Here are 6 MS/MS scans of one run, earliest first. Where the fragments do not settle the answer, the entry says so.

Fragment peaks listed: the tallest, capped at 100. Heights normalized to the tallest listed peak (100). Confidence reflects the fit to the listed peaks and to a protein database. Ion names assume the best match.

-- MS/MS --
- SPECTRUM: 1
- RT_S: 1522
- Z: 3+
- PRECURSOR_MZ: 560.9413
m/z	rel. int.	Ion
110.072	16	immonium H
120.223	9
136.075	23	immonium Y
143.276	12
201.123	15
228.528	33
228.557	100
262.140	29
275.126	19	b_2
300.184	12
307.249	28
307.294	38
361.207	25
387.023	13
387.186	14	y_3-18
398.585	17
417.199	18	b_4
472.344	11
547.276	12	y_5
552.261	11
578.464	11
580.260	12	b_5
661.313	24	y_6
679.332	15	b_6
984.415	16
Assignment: HHAAYVNNLNAAEEK (0.90)
Precursor error: +0.3 ppm | Explained intensity: 29% | Stretches of unproven order: N7-L9, A11-K15

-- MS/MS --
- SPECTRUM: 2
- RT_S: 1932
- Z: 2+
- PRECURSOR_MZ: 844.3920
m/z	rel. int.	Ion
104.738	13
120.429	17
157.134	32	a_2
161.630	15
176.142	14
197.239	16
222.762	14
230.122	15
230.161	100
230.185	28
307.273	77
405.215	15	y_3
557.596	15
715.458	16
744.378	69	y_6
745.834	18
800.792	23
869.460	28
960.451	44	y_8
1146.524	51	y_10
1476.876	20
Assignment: AINNEGESEPLETER (0.90)
Precursor error: -0.1 ppm | Explained intensity: 33% | Taxon: Ixodes ricinus | Stretches of unproven order: A1-E5, G6-E7, S8-E9, P10-E12, T13-R15

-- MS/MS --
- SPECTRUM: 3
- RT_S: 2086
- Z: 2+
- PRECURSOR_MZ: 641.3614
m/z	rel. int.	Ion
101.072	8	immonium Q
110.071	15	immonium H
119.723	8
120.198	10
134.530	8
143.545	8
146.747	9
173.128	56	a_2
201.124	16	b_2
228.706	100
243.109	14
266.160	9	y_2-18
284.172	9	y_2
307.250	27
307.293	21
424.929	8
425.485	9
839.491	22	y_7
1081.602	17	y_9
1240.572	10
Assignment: TVNQSLLELHK (0.90)
Precursor error: -0.5 ppm | Explained intensity: 40% | Stretches of unproven order: T1-V2, N3-Q4, S5-L9, H10-K11

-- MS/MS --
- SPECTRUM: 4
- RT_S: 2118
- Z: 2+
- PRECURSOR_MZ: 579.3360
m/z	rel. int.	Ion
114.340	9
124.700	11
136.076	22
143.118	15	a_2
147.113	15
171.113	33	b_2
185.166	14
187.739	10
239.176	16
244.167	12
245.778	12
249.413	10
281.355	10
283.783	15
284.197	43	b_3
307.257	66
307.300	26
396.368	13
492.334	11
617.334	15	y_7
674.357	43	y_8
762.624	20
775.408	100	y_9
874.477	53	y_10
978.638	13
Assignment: VAIVTGGASGIGR (0.60); else VALVTGGASGIGR (0.30)

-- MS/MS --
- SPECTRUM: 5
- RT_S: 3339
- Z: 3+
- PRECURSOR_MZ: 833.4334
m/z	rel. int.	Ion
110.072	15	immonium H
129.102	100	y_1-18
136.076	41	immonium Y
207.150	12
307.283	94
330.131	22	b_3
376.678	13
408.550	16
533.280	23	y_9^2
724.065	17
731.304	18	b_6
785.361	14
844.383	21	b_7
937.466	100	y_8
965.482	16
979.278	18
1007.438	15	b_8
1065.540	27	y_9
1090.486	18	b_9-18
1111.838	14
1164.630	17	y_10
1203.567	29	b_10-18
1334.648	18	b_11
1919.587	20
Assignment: DDVYTHLYTLIVKPDNTYTVK (0.90)
Precursor error: +1.7 ppm | Explained intensity: 67% | Stretches of unproven order: D1-V3, Y4-H6, T9-I11, P14-K21

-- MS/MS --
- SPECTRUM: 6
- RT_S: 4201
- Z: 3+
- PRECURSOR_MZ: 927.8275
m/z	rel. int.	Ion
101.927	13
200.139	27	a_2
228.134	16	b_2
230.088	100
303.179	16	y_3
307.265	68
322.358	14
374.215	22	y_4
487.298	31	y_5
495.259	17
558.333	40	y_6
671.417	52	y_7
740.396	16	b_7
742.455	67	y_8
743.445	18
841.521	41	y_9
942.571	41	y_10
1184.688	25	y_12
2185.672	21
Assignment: NIPVTNTPDVSSDSVAELTVALALAAGR (0.90)
Precursor error: +1.8 ppm | Explained intensity: 61% | Stretches of unproven order: N1-I2, P3-T7, P8-A16, E17-L18, A26-R28

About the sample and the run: The sample comes from Ixodes ricinus. Recorded for this sample: material: whole tick protein extract (pooled ticks). Proteolysis: trypsin. Acquired on Q Exactive HF with HCD.